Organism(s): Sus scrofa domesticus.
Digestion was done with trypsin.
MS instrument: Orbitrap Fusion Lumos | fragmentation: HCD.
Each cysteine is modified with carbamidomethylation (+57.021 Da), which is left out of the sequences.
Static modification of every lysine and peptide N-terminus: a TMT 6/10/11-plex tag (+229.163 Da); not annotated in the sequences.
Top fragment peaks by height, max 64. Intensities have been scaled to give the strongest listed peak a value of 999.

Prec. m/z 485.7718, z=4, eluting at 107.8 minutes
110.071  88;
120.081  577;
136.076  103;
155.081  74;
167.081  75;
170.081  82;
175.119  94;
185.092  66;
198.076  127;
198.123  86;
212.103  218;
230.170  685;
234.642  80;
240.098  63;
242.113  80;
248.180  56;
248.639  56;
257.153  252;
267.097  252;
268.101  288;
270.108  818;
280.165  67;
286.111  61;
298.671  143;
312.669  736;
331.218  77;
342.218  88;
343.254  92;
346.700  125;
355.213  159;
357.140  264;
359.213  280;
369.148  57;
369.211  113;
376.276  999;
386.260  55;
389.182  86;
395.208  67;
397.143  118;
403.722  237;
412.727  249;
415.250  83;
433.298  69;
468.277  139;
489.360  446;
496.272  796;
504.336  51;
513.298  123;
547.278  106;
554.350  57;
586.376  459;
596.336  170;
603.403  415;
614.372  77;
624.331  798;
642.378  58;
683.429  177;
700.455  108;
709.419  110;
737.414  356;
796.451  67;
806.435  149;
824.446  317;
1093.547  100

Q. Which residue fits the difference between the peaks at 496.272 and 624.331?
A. The gap comes to 128.059. The residue that fits is glutamine (Q), residue mass 128.059.

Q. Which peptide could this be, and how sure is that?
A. EHQISPGDFPNLK, probability 0.99

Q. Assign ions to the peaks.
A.
110.071,imm H
120.081,imm F
155.081,int PG
167.081,int SP-H2O
185.092,int SP
212.103,int PN
230.170,tag ion
242.113,int SPG
248.639,b2 2+
270.108,int PGD
312.669,b3 2+
331.218,a1
342.218,y4-NH3 2+
357.140,int SPGD
359.213,b1
369.211,b4 2+
376.276,y1
403.722,b5-H2O 2+
412.727,b5 2+
468.277,a2
489.360,y2
496.272,b2
547.278,b8 2+
586.376,y3-NH3
596.336,a3
603.403,y3
624.331,b3
683.429,y4-NH3
700.455,y4
709.419,a4
737.414,b4
796.451,a5
806.435,b5-H2O
824.446,b5
1093.547,b8

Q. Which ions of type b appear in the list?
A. b1, b2, b3, b4, b5 and b8.

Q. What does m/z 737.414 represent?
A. mz=737.414; ion=b4; description=the first 4 residues (EHQI), charge 1+

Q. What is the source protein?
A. EH domain containing 3 (EHD3, A0A8D1RC24), residues 379 to 391; number of other genes with the same peptide: 4.